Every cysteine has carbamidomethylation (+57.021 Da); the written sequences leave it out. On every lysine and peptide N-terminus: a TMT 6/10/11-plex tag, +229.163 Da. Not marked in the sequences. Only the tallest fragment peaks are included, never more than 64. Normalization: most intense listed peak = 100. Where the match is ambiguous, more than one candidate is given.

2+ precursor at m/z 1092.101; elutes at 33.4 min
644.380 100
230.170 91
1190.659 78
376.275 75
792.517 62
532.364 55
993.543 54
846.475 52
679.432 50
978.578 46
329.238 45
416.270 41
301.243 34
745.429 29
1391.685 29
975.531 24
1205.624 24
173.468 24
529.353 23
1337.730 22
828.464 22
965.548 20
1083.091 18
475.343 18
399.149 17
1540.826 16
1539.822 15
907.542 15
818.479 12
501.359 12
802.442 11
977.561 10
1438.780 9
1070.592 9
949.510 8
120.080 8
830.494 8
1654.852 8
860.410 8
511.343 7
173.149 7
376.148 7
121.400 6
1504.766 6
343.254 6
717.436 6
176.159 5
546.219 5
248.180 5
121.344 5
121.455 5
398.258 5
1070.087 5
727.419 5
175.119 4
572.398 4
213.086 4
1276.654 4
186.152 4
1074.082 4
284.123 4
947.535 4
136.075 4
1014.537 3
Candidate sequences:
  VSIDTTFPDADIFGVK (99%)
Molecular formula: C95[13C]8H161N19[15N]2O30
Monoisotopic mass: 2182.1927 Da
Explained intensity: 88%
Cleavages seen: 14 of 15
Residues whose order the peaks leave open: P8-D9
Peak assignments:
644.380,b4
230.170,cleaved tag
1190.659,y9
376.275,y1
792.517,y5
532.364,y3
993.543,b7
846.475,b6
679.432,y4
978.578,y7
329.238,b1
416.270,b2
301.243,a1
745.429,b5
1391.685,b11
975.531,b7-H2O
1205.624,b9
529.353,b3
1337.730,y10
828.464,b6-H2O
965.548,a7
1083.091,precursor-H2O 2+
475.343,y2
399.149,internal-PDAD
1540.826,y12 13C
1539.822,y12
907.542,y6
818.479,a6
501.359,a3
1438.780,y11
120.080,imm(F)
1654.852,y13
511.343,b3-H2O
1504.766,b12
717.436,a5
398.258,b2-H2O
727.419,b5-H2O
213.086,internal-PD
1276.654,b10
284.123,internal-PDA

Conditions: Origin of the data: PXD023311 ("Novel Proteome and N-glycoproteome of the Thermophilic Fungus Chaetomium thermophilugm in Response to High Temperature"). The sample comes from Thermochaetoides thermophila. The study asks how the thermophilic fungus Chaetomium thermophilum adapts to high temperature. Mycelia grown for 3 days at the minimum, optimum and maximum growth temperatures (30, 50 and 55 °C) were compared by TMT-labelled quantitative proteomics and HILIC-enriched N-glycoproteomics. Recorded for this sample: strain: CGMCC 3.17990; material: mycelium; medium: CCM medium; time: 3 days growth; temperature: 30, 50 and 55 °C mixed in one TMT set; fraction: 5. The peptides result from digestion with trypsin. The fragmentation method was HCD, and the measurements were made on Q Exactive Plus.